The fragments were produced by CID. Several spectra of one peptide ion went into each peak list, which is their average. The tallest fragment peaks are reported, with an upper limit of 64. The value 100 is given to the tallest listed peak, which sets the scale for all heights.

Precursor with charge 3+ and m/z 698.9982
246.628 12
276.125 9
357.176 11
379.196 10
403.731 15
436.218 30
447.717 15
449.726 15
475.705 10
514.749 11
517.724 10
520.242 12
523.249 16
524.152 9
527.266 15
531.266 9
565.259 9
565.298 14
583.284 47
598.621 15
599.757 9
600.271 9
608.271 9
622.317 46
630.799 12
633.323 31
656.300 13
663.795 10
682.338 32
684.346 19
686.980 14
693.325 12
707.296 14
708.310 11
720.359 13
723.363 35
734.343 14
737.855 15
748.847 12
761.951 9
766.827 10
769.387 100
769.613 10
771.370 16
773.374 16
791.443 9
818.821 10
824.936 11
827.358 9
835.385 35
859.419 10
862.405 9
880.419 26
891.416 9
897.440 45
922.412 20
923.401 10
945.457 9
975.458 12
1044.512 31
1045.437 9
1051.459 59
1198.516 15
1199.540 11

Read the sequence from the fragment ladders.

A precursor at m/z 698.9982 with charge 3+ means a neutral mass of 2093.973 Da.

Series: y; read from: C-terminus; start: water plus a proton (19.018):
y? 379.196: +360.178 = a gap, left open
y? 436.218: +57.022 = G
y? 583.284: +147.066 = F
y? 682.338: +99.054 = V
y? 769.387: +87.049 = S
y? 897.440: +128.053 = Q
y? 1044.512: +147.072 = F
From the end of the y ladder to the whole peptide (MH+): 1050.47 = a gap, left open

b ladder from the N-terminus, baseline proton = 1.007:
b? 357.176: +356.169 = a gap, left open
b? 520.242: +163.066 = Y
b? 633.323: +113.081 = L/I
b? 720.359: +87.036 = S
b? 835.385: +115.026 = D
b? 922.412: +87.027 = S
b? 1051.459: +129.047 = E
b? 1198.516: +147.057 = F

What the steps support is {356.169}YLSDSEFQSVFG{360.178}; they leave the rest open. Any L could be I.

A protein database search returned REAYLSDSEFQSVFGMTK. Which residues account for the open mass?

- REA: calculated 356.181, observed 356.169
- MTK: calculated 360.183, observed 360.178
Whole peptide: calculated 2093.973 Da, measured 2093.973.

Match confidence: 99%
Fragment annotation: 769.387 [y_7+], 1051.459 [b_9+], 583.284 [y_5+], 897.440 [y_8+], 835.385 [b_7+], 682.338 [y_6+], 633.323 [b_5+], 1044.512 [y_9+], 436.218 [y_4+], 880.419 [y_8-NH3+], 922.412 [b_8+], 1198.516 [b_10+], 707.296 [b_12++], 720.359 [b_6+], 630.799 [y_11++], 693.325 [parent-NH3+++], 520.242 [b_4+], 357.176 [b_3+], 663.795 [b_11++], 379.196 [y_3+], 923.401 [b_8+ 13C], 517.724 [b_9-NH3++], 565.259 [y_5-H2O+], 599.757 [b_10++]